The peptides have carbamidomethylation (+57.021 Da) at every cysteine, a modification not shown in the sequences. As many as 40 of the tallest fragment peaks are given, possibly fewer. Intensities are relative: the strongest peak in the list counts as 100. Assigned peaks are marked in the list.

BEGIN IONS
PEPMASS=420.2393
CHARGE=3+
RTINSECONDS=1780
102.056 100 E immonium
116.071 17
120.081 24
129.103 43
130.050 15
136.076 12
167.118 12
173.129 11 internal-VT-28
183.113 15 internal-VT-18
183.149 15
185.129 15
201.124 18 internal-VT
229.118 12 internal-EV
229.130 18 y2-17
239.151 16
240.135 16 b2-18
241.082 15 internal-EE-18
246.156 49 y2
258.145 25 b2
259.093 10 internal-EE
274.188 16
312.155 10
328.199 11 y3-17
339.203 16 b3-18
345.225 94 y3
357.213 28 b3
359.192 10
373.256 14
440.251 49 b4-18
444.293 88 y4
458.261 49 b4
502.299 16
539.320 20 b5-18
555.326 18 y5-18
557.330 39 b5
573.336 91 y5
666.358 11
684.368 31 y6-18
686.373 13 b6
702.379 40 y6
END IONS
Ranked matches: {"KEVTVEEVVRA": "very strong"}
Modified residues: none; Formula: C54H95N15O19; Calculated monoisotopic mass: 1257.6929 Da; Precursor mass error: +2.5 ppm; Intensity explained: 78%; Specificity: one end was not made by the enzyme

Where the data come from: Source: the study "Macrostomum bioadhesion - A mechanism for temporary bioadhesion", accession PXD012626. The biological material was derived from Macrostomum lignano. The sample: strain: DV1; material: tail tissue; extract: deglycosylated. Protease: Lys-N. Fragmentation was carried out by HCD, with Q Exactive as the instrument.